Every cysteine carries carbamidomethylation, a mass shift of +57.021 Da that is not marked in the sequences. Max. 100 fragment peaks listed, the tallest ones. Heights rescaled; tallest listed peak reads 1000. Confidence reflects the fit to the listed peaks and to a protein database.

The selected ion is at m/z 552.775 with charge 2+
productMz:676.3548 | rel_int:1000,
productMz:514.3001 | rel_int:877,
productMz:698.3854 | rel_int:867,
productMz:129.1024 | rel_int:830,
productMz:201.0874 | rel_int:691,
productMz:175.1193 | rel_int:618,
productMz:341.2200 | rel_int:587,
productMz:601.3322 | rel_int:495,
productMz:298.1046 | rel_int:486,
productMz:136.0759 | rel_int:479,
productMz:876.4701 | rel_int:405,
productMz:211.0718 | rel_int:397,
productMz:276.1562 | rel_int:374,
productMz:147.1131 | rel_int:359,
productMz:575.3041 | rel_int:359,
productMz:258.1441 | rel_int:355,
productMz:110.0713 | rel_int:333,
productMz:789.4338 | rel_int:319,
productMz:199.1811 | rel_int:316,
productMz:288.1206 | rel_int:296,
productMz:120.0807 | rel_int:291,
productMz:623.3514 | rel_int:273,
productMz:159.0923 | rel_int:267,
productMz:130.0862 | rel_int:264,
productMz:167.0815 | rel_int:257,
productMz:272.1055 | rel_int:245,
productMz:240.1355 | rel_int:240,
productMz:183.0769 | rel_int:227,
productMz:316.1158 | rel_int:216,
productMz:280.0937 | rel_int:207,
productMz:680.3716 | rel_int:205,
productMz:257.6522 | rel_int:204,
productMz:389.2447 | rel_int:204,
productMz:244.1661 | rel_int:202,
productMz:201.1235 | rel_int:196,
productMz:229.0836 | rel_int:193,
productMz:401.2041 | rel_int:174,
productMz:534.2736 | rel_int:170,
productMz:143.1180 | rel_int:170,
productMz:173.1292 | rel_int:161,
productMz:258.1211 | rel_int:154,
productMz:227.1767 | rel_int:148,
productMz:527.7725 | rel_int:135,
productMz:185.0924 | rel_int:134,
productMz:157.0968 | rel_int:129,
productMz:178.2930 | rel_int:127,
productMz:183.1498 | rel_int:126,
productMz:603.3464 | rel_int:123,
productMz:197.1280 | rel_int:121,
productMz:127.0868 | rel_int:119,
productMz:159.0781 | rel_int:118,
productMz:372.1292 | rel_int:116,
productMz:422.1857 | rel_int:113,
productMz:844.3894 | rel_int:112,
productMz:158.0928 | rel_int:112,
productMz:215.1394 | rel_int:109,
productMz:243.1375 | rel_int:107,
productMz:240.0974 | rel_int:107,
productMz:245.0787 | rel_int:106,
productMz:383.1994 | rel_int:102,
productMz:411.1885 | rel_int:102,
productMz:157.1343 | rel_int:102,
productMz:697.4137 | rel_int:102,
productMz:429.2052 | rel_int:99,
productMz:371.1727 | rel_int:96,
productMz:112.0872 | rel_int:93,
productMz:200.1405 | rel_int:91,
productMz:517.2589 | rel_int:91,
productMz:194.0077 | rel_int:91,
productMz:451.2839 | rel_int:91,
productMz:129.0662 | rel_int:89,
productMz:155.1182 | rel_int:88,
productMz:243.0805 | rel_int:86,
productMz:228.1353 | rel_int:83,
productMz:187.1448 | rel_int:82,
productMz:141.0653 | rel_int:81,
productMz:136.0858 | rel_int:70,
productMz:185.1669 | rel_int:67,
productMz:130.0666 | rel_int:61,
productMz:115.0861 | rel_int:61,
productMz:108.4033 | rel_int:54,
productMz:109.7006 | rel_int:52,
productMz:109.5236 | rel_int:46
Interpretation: (+26)-DSSITGELEK
Posterior probability: 0.90
Not ruled out: none
Monoisotopic mass: 1103.5346 Da; Protein: Myosin-11 (Myh11, O08638); Location: 207-216; Order not fixed by the main ion series: D1-S2, G6-E7
Marked peaks: 147.1131 (y1 +K); 276.1562 (y2 +E); 389.2447 (y3 +L); 575.3041 (y5 +GE); 676.3548 (y6 +T); 789.4338 (y7 +I); 876.4701 (y8 +S); 229.0836 (b2 +(+26)-DS); 316.1158 (b3 +S); 429.2052 (b4 +I); 129.1024 (y1-H2O); 130.0862 (y1-NH3); 258.1441 (y2-H2O); 211.0718 (b2-H2O); 298.1046 (b3-H2O); 411.1885 (b4-H2O); 201.0874 (a2); 288.1206 (a3); 401.2041 (a4)

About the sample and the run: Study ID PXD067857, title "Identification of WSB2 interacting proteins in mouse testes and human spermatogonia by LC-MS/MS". Species listed for the study: Homo sapiens and Mus musculus. Recorded for this sample: material: testis lysate; treatment: anti-WSB2 pull-down. Proteins were cut into peptides with trypsin. The instrument was Orbitrap Fusion Lumos. The peak lists were processed by MaxQuant, which moves fragments of known charge to their 1+ m/z.